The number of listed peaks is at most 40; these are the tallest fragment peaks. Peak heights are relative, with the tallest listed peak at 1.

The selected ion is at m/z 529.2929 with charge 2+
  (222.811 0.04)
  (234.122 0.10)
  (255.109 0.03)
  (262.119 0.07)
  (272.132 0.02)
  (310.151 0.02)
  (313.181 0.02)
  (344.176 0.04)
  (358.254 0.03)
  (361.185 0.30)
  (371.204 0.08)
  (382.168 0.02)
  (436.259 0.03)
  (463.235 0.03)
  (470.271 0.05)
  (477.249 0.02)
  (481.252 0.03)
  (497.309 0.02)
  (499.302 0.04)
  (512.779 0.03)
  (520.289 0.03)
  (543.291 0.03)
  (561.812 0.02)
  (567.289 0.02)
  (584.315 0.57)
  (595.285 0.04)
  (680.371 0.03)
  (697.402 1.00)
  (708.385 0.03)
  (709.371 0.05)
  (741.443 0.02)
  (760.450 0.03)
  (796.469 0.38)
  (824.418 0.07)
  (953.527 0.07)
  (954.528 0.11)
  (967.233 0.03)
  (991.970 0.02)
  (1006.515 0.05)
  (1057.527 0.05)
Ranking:
  NFVINVVN(-nh3)R (favoured)
Fragment annotation: 234.122 = a2, 255.109 = y2-NH3, 262.119 = b2, 272.132 = y2, 361.185 = b3, 371.204 = y3, 470.271 = y4, 520.289 = precursor-H2O++, 567.289 = y5-NH3, 584.315 = y5, 680.371 = y6-NH3, 697.402 = y6, 796.469 = y7

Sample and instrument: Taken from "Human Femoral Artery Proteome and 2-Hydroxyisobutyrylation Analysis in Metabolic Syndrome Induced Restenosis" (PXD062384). Organism: Homo sapiens. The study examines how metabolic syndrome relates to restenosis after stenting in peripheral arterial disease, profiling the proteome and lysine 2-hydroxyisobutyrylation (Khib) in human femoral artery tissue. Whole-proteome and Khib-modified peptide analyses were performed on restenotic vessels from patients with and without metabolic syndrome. Enzyme: trypsin. Spectra from timsTOF Pro. Note that fragments of known charge are reported as if singly charged.